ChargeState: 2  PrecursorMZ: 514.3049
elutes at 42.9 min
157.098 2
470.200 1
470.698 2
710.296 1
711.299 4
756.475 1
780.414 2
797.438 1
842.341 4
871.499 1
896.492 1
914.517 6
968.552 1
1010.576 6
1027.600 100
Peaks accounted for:
756.475  y7
871.499  y8
797.438  b7
896.492  b8
780.414  b7-17
1027.600  precursor
Top candidate: RDLRAANVL
Reliability: 60%
Close rivals: RDLAARNVL - 15%; RDIAARNVL - 10%
Precursor neutral mass: 1026.595 Da

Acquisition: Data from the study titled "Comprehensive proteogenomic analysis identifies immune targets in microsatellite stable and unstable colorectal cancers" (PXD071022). Taxon: Homo sapiens. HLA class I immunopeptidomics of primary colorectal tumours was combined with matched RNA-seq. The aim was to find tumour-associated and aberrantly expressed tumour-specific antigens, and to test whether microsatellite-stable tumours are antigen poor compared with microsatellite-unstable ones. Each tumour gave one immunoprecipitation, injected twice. Sample details: material: primary tumor tissue (large intestine); clinical group: colorectal adenocarcinoma; extract: HLA class I peptides (W6/32 immunoprecipitation). Which protease was used? None; the peptides were measured undigested. Mass spectrometer: Orbitrap Ascend.